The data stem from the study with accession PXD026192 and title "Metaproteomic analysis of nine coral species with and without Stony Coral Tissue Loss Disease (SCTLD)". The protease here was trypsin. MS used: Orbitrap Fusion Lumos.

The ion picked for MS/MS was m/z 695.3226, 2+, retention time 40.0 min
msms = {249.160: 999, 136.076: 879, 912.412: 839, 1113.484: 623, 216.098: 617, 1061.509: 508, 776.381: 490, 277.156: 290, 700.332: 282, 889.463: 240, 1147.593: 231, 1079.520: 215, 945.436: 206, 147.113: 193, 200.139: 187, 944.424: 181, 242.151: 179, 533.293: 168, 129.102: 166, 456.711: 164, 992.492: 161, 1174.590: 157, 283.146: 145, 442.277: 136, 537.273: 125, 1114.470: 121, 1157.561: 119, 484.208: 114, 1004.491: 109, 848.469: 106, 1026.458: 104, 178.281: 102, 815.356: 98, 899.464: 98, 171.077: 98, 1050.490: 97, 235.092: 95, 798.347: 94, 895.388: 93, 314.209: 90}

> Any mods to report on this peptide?
No, none.

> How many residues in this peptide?
It contains 11 residues.

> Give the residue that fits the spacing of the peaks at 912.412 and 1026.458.
Observed difference: 114.046. Matching residue: asparagine (N). Residue mass: 114.043.

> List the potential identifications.
  YLSNPDYNFEK, very strong

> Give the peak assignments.
y1-H2O 129.10
immonium Y 136.08
y1 147.11
a2 249.16
b2 277.16
y7^2+ 456.71
y4 537.27
y5 700.33
y6 815.36
y7-NH3 895.39
y7 912.41
y8 1026.46
y9 1113.48
b9 1114.47

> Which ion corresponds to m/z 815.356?
m/z 815.356 is y6: the last 6 residues (DYNFEK), charge 1+.